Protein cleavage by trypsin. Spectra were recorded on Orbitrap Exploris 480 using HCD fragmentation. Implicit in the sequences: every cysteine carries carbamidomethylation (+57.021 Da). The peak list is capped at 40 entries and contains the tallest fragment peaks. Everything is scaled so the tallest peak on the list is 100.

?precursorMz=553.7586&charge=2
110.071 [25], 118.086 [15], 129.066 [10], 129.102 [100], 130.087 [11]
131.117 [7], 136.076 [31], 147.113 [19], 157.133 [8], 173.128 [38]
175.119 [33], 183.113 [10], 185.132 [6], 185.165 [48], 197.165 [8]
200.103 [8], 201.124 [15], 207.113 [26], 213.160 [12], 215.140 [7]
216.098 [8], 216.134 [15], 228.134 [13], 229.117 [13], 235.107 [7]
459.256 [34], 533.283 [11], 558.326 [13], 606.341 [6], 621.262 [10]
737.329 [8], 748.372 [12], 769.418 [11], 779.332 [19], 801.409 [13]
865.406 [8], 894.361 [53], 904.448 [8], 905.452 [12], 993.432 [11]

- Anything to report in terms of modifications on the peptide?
  Negative.

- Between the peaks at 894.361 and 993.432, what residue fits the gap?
  They sit 99.071 apart, and that matches valine (V) (residue mass 99.068).

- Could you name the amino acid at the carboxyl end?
  R, arginine.

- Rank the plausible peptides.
  IVDSAAEMDR
Assignment confidence: high, 99%

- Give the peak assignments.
  175.119: y1 | 185.165: a2 | 213.160: b2 | 621.262: y5 | 779.332: y7 | 894.361: y8 | 993.432: y9